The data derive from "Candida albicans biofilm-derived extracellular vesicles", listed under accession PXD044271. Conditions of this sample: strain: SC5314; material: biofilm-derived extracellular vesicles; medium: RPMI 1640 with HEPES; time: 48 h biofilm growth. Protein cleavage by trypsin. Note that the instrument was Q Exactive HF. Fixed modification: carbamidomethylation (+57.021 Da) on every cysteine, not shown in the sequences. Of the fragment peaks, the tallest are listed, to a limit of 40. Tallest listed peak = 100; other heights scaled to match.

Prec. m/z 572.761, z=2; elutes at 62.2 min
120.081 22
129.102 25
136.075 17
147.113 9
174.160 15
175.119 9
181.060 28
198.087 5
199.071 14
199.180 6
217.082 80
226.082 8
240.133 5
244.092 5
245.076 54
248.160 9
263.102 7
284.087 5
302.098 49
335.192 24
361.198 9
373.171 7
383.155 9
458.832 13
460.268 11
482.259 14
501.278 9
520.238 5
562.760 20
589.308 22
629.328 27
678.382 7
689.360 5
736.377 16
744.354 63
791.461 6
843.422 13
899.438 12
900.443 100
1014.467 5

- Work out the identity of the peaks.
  [(147.113, "y1 +K"), (248.160, "y2 +T"), (335.192, "y3 +S"), (482.259, "y4 +F"), (629.328, "y5 +F"), (744.354, "y6 +D"), (843.422, "y7 +V"), (900.443, "y8 +G"), (245.076, "b2 +DE"), (302.098, "b3 +G"), (129.102, "y1-H2O"), (284.087, "b3-H2O"), (383.155, "b4-H2O"), (217.082, "a2"), (263.102, "DF internal"), (120.081, "Imm-F")]

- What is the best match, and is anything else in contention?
  DEGVDFFSTK, 99%

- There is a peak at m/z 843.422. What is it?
  m/z 843.422 is labelled y7, which refers to the last 7 residues (VDFFSTK), charge 1+.

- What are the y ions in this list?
  y1, y2, y3, y4, y5, y6, y7 and y8.

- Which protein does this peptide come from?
  Malate dehydrogenase (MDH1-1, Q5AMP4), residues 276 to 285.

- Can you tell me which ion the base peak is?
  m/z 900.443 is identified as y8, representing the last 8 residues (GVDFFSTK), charge 1+.